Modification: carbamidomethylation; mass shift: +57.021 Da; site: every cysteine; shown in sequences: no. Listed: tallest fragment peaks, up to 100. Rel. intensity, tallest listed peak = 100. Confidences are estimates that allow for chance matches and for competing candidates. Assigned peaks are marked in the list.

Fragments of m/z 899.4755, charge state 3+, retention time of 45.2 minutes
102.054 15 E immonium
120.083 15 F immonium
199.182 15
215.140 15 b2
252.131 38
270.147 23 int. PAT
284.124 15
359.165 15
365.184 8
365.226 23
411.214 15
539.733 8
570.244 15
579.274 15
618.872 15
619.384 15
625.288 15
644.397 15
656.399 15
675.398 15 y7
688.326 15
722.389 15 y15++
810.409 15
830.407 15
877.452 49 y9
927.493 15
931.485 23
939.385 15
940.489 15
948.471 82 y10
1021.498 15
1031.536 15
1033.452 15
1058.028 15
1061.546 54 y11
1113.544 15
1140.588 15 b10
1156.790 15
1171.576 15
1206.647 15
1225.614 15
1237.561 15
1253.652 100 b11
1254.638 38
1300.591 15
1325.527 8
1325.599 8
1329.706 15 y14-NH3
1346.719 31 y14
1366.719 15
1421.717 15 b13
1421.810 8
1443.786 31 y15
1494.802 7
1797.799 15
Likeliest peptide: LTAFELVHDNIPATLIADSAAAALMK
Reliability: 0.90
Modifications: none | Theoretical neutral mass: 2695.4255 Da | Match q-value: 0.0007 | Protein: Methylthioribose-1-phosphate isomerase (CEY00_Acc04664, A0A2R6RMV4) | Protein positions: 41-66 | Species: Actinidia chinensis | Precursor neutral mass: 2695.405 Da | Residues the ladder does not order: L1-T2, A3-N10, T14-L15, D18-S19, A20-K26

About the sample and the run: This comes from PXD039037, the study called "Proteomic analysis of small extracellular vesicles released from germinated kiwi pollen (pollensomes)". The sample originates from Actinidia chinensis. Experimental condition: material: extracellular vesicles from pollen; treatment: germinated pollen; medium: germination medium (10% sucrose, boric acid, calcium nitrate). The digestion used trypsin. Run on TripleTOF 6600.